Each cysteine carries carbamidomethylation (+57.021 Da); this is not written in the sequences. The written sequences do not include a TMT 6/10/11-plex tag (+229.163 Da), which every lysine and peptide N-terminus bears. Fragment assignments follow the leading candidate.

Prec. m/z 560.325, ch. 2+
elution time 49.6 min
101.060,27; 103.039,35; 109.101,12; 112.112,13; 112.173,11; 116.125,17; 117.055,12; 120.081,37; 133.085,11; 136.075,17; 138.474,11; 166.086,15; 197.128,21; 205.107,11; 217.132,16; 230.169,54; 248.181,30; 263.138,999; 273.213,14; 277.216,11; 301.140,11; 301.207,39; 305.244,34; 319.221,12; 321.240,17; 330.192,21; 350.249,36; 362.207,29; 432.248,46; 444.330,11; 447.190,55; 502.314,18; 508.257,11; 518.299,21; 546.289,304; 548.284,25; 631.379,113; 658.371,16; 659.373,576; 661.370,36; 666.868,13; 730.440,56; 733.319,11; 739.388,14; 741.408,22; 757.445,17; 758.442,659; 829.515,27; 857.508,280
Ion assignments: 166.086 (y_1 +F); 263.138 (y_2 +P); 362.207 (y_3 +V); 301.207 (b_1 +A); 432.248 (b_2 +M); 546.289 (b_3 +N); 659.373 (b_4 +I); 758.442 (b_5 +V); 857.508 (b_6 +V); 741.408 (b_5-NH3); 273.213 (a_1); 518.299 (a_3); 631.379 (a_4); 829.515 (a_6); 197.128 (int. VP); 120.081 (imm(F)); 230.169 (tag ion)
Shortlist:
- AMNIVVPF (prob. 0.99)
Calculated monoisotopic mass: 1118.6361 Da
Intensity explained: 83%
Bonds covered: 7 of 7
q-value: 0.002
From protein: Iron-sulfur clusters transporter ABCB7, mitochondrial (Abcb7, Q61102)
Location: 152-159
Organism: Mus musculus
Precursor neutral mass: 1118.635 Da
Stretches of unproven order: none

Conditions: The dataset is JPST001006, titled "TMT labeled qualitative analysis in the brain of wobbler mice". Origin (species): Mus musculus. Sample details: material: brain; tmt mix: wobbler and wild type; fraction: 5. Digestion was done with trypsin. Data were collected on Q Exactive.